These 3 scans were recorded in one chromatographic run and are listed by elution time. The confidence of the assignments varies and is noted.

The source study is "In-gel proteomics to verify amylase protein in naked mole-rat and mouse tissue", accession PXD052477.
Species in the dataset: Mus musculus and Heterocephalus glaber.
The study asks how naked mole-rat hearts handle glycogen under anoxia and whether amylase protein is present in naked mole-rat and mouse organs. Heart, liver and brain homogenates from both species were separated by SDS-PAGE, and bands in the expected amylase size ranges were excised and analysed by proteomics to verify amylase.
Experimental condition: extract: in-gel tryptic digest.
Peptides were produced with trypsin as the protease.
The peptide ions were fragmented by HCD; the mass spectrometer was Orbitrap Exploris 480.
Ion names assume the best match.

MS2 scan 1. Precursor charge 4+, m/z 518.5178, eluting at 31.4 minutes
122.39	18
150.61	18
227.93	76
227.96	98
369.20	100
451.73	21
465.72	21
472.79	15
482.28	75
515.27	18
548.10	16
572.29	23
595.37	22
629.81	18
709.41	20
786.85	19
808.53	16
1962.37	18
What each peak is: 369.20 is y3+, 482.28 is y4+, 595.37 is y5+, 709.41 is y6+
Proposed sequence: SLFADGGLESQGLSNLLGHR - 60%; or another sequence or form - 40%

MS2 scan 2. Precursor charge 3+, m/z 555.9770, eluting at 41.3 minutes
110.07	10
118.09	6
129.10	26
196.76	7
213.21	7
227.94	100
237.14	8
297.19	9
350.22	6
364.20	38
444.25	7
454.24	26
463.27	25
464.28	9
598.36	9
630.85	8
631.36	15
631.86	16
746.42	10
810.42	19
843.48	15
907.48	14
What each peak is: 110.07 is Imm-H, 129.10 is y1-H2O+, 297.19 is int PKA, 350.22 is int LHV, 364.20 is b3+, 454.24 is y8++, 463.27 is b4+, 746.42 is y7-CH4SO+, 810.42 is y7+, 843.48 is y8-CH4SO+, 907.48 is y8+
Proposed sequence: (ac)-ALHVPKAPGFAQM(ox)LK - 85%; or another sequence or form - 15%
Modifications: acetylation on the N-terminus and oxidation on M13; Elemental formula: C77H124N20O19S; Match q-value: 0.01; Order not fixed by the main ion series: A1-H3, P5-A7, G9-K15

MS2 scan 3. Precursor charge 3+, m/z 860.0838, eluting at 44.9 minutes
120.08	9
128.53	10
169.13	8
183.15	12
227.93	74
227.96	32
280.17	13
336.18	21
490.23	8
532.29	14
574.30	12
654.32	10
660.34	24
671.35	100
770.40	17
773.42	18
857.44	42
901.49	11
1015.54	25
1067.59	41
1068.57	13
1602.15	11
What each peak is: 120.08 is Imm-F, 336.18 is y6++, 574.30 is y5+, 654.32 is y6-NH3+, 671.35 is y6+, 770.40 is y7+, 857.44 is y8+, 1067.59 is y10+
Proposed sequence: FNAQFAM(ox)ELEGEQPISVPPSTNR - 60%; or another sequence or form - 40%